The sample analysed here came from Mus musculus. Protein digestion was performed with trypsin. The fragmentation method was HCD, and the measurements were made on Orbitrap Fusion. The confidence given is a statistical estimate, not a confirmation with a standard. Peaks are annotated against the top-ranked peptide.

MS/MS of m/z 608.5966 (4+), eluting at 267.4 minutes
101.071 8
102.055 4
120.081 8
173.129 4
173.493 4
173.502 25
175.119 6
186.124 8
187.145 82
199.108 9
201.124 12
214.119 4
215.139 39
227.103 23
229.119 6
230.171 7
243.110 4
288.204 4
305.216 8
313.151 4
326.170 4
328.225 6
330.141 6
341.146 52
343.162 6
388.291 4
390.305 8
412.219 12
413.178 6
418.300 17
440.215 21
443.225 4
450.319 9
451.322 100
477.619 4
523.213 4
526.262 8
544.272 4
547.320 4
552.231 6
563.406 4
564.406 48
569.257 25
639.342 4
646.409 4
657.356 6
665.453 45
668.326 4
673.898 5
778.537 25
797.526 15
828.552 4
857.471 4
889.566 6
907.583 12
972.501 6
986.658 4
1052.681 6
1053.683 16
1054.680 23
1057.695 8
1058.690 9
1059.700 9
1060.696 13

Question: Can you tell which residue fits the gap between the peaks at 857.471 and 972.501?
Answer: The spacing of 115.030 matches aspartate (D), whose residue mass is 115.027.

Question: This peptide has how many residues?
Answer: It has 19 residues.

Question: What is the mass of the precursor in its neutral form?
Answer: The neutral mass is 2430.357 Da, from (m/z − 1.00728) × 4.

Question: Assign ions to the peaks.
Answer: 451.322 [y1+ +K[TMTpro]]; 564.406 [y2+ +L]; 665.453 [y3+ +T]; 778.537 [y4+ +I]; 907.583 [y5+ +E]; 673.898 [y9++]; 215.139 [b2+ +TI]; 328.225 [b3+ +L]; 657.356 [b6+ +SNQ]; 857.471 [b8+ +TV]; 972.501 [b9+ +D]; 889.566 [y5-H2O+]; 639.342 [b6-H2O+]; 187.145 [a2+]; 173.129 [internal LS-CO]; 186.124 [internal NV-CO]; 199.108 [internal PE-CO]; 201.124 [internal LS]; 214.119 [internal NV]; 227.103 [internal PE]; 229.119 [internal DI]; 243.110 [internal NQ]; 326.170 [internal DIP]; 330.141 [internal SNQ]; 341.146 [internal PEN]; 343.162 [internal ENV]; 440.215 [internal PENV]; 443.225 [internal LSNQ]; 569.257 [internal PENVE]; 101.071 [Imm-Q]; 102.055 [Imm-E]; 305.216 [intact tag]

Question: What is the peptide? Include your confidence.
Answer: TILSNQTVDIPENVEITLK[TMTpro]
Confidence: secure, 99%

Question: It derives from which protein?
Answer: Large ribosomal subunit protein uL6 (Rpl9, P51410), residues 3 to 21 (other genes whose proteins hold it: 1).